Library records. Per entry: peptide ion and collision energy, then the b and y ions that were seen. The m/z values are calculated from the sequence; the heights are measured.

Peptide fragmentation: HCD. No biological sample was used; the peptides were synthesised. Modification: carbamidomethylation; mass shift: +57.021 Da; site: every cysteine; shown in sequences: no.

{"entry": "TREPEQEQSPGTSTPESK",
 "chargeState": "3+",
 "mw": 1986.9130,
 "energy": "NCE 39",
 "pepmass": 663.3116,
 "masses": [147.113, 234.145, 258.156, 307.151, 363.187, 371.180, 387.199, 435.701, 452.225, 460.240, 484.251, 543.247, 561.288, 613.294, 648.320, 741.353, 749.368, 806.389, 870.395, 903.442, 990.474, 998.454, 1085.486],
 "heights": [11, 43, 11, 10, 4, 14, 35, 17, 25, 100, 6, 7, 11, 75, 19, 59, 19, 42, 52, 68, 18, 20, 19],
 "ann": ["y1", "y2", "b2", "b5++", "y3", "b6++", "b3", "b7++", "y9++", "y4", "b4", "b9++", "y5", "b5", "y6", "b6", "y7", "y8", "b7", "y9", "y10", "b8", "b9"]}

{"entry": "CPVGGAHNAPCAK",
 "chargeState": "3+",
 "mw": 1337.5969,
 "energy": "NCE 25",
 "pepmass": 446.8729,
 "masses": [147.113, 218.150, 238.120, 258.091, 330.660, 340.153, 357.159, 378.181, 397.174, 399.190, 414.181, 432.693, 434.708, 463.219, 471.202, 475.233, 481.219, 491.730, 541.264, 542.239, 546.270, 561.234, 589.790, 596.753, 660.313, 679.298, 797.372, 864.378, 868.409, 925.431, 961.431, 982.452],
 "heights": [9, 3, 1, 8, 1, 12, 16, 2, 14, 12, 1, 10, 3, 10, 1, 29, 2, 100, 82, 6, 17, 3, 57, 1, 24, 2, 3, 2, 1, 1, 1, 3],
 "ann": ["y1", "y2", "y4++", "b2", "y6++", "b7++", "b3", "y3", "b8++", "y7++", "b4", "b9++", "y8++", "y9++", "b5", "y4", "b10++", "y10++", "y11++", "b6", "y5", "b11++", "y12++", "b12++", "y6", "b7", "y7", "b9", "y8", "y9", "b10", "y10"]}

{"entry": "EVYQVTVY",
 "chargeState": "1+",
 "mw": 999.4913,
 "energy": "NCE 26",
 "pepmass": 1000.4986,
 "masses": [182.081, 229.118, 281.150, 382.197, 392.182, 481.266, 520.240, 609.324, 619.309, 720.356, 772.388, 819.425],
 "heights": [1, 19, 4, 3, 19, 5, 100, 9, 88, 41, 2, 15],
 "ann": ["y1", "b2", "y2", "y3", "b3", "y4", "b4", "y5", "b5", "b6", "y6", "b7"]}

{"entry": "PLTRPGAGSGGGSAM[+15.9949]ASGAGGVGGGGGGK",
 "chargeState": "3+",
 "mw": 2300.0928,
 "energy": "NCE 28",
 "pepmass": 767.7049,
 "masses": [147.113, 204.134, 211.144, 261.156, 312.192, 318.177, 375.199, 432.220, 459.225, 468.293, 476.254, 489.242, 504.765, 548.281, 568.262, 583.799, 588.310, 645.331, 657.317, 692.836, 702.353, 736.352, 764.862, 773.390, 800.381, 830.411, 837.458, 857.402, 894.479, 917.444, 951.501, 988.481, 995.461, 1008.522, 1045.985, 1095.554, 1135.516, 1166.591, 1206.553, 1313.627, 1384.664],
 "heights": [4, 4, 10, 4, 8, 5, 12, 19, 4, 18, 5, 59, 8, 23, 11, 46, 11, 26, 65, 31, 99, 21, 15, 32, 13, 87, 8, 9, 6, 100, 10, 60, 3, 11, 9, 20, 13, 27, 4, 8, 3],
 "ann": ["y1", "y2", "b2", "y3", "b3", "y4", "y5", "y6", "y13++", "b4", "b11++", "y7", "b12++", "b13++", "y15++", "b14++", "y8", "y9", "b15++", "b16++", "y10", "b17++", "b18++", "y11", "b19++", "y12", "b9", "b21++", "b10", "y13", "b11", "y14", "y26++", "b12", "y27++", "b13", "y15", "b14", "y16", "b15", "b16"]}

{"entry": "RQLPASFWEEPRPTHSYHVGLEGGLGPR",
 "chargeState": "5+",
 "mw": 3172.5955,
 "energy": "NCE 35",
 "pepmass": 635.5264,
 "masses": [136.589, 175.119, 248.156, 272.172, 285.167, 329.193, 398.251, 442.277, 493.764, 499.299, 546.301, 556.320, 558.285, 566.341, 611.645, 640.655, 644.006, 653.373, 685.363, 730.035, 739.879, 740.696, 749.383, 790.402, 792.061, 792.726, 798.447, 800.441, 830.421, 848.434, 855.468, 916.963, 916.979, 954.537, 960.479, 965.506, 986.521, 1006.505, 1030.027, 1042.011, 1091.596, 1094.548, 1244.606, 1254.659],
 "heights": [2, 14, 6, 7, 22, 30, 74, 7, 3, 9, 7, 49, 2, 34, 2, 3, 10, 48, 25, 6, 2, 2, 2, 2, 8, 9, 12, 31, 3, 4, 100, 2, 2, 42, 4, 9, 3, 2, 2, 7, 9, 3, 2, 3],
 "ann": ["y2++", "y1", "b4++", "y2", "b2", "y3", "b3", "y4", "b8++", "y5", "y11++", "y6", "b9++", "b5", "b15+++", "b16+++", "y18+++", "b6", "y7", "y20+++", "y14++", "b18+++", "b12++", "y15++", "y21+++", "b20+++", "y8", "b7", "b21+++", "b14++", "y9", "b15++", "y17++", "y10", "b16++", "y18++", "b8", "y27+++", "y19++", "b17++", "y11", "y20++", "b10", "y12"]}

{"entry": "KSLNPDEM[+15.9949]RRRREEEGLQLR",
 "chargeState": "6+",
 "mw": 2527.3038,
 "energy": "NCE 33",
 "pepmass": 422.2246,
 "masses": [144.605, 175.119, 208.634, 216.134, 288.203, 329.218, 416.262, 422.730, 487.251, 519.279, 655.341],
 "heights": [2, 100, 1, 7, 89, 9, 24, 45, 7, 6, 4],
 "ann": ["y2++", "y1", "y3++", "b2", "y2", "b3", "y3", "y7++", "y8++", "b12+++", "b6"]}

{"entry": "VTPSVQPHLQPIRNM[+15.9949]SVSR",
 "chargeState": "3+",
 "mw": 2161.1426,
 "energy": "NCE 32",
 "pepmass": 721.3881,
 "masses": [175.119, 201.123, 385.208, 448.251, 538.287, 602.317, 658.859, 709.388, 727.388, 775.915, 839.944, 889.478, 932.994, 981.521],
 "heights": [4, 18, 1, 1, 5, 6, 5, 1, 7, 100, 25, 9, 13, 60],
 "ann": ["y1", "b2", "b4", "y4", "y9++", "y10++", "y11++", "b7", "y12++", "y13++", "y14++", "y15++", "y16++", "y17++"]}